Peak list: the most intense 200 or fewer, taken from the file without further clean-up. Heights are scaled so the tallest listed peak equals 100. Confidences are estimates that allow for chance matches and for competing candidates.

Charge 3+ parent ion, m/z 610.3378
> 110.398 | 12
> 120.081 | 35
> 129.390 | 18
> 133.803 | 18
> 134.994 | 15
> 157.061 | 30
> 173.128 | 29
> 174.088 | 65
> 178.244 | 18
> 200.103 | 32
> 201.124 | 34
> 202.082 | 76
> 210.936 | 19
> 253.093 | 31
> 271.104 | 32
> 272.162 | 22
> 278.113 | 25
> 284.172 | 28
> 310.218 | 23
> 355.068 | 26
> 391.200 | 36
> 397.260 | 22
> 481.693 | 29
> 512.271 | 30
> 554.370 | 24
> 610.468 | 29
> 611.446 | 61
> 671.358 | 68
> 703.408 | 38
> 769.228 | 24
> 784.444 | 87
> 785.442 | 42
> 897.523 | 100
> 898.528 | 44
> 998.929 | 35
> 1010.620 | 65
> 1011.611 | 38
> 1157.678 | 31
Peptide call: NSSLAGAAFLLLC[Carboxymethyl]LLHK 99%
Formula: C83H137N21O23S; Precursor error: -0.1 ppm; Share of listed intensity explained: 58%; Backbone bonds with an ion: 8 of 16; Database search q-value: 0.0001
Ions assigned: 120.08 imm F, 173.13 SL-28 internal, 174.09 a2, 200.10 AGA internal, 201.12 SL internal, 202.08 b2, 271.10 b3-18, 272.16 SLA internal, 284.17 y2, 397.26 y3, 671.36 y5, 784.44 y6, 785.44 y6 13C, 897.52 y7, 898.53 y7 13C, 1010.62 y8, 1157.68 y9

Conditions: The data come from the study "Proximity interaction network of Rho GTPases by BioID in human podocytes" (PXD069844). organism=Homo sapiens. Cleavage enzyme: trypsin. MS instrument: Orbitrap Fusion.